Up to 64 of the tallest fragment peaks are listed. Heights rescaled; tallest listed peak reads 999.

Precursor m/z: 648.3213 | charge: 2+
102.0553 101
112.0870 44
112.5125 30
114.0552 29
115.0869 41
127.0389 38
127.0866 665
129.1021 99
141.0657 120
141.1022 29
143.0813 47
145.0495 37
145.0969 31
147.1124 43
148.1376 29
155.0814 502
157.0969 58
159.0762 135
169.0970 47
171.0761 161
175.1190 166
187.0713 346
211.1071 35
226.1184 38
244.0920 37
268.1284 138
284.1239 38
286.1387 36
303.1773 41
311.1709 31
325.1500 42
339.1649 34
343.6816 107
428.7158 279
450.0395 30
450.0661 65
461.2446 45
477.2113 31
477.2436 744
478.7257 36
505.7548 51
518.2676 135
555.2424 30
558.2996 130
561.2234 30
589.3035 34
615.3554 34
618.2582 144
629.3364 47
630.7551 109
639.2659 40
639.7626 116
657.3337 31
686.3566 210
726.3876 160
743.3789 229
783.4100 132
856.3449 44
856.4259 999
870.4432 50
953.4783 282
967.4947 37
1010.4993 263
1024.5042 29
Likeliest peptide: GEVGPP[Oxidation]GPAGSAGAR
How sure: probable, 90%
Alternative assignments: none
Mass error: +1.1 ppm; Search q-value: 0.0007; Source protein: Collagen alpha-1(II) chain (COL2A1, P02458); Species: Homo sapiens; Measured neutral mass: 1294.628 Da; Order not fixed by the main ion series: G1-E2, S11-A12, G13-A14
Peak labels:
102.0553 101 immonium E
112.0870 44 immonium R-NH3
112.5125 30 ?
114.0552 29 ?
115.0869 41 ?
127.0389 38 ?
127.0866 665 internal GP-CO
129.1021 99 internal VG-CO
141.0657 120 ?
141.1022 29 internal PA-CO
143.0813 47 internal P[Oxidation]G-CO
145.0495 37 ?
145.0969 31 ?
147.1124 43 ?
148.1376 29 ?
155.0814 502 internal GP
157.0969 58 internal VG
159.0762 135 a2
169.0970 47 internal PA
171.0761 161 internal P[Oxidation]G
175.1190 166 y1
187.0713 346 b2
211.1071 35 internal PP[Oxidation]
226.1184 38 internal GPA
244.0920 37 ?
268.1284 138 b3-H2O
284.1239 38 ?
286.1387 36 b3
303.1773 41 y3
311.1709 31 ?
325.1500 42 b4-H2O
339.1649 34 internal P[Oxidation]GPA
343.6816 107 y8²⁺
428.7158 279 y10²⁺
450.0395 30 ?
450.0661 65 ?
461.2446 45 y5
477.2113 31 ?
477.2436 744 y11²⁺
478.7257 36 ?
505.7548 51 y12²⁺
518.2676 135 y6
555.2424 30 ?
558.2996 130 ?
561.2234 30 ?
589.3035 34 y7
615.3554 34 ?
618.2582 144 ?
629.3364 47 ?
630.7551 109 ?
639.2659 40 ?
639.7626 116 ?
657.3337 31 ?
686.3566 210 y8
726.3876 160 ?
743.3789 229 y9
783.4100 132 ?
856.3449 44 ?
856.4259 999 y10
870.4432 50 ?
953.4783 282 y11
967.4947 37 ?
1010.4993 263 y12
1024.5042 29 ?

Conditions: This sample is of Homo sapiens origin. Sample details: material: normal palmar fascia explant tissue; clinical group: normal (carpal tunnel surgery control). Digestion was done with trypsin. Analysis was carried out on Q Exactive.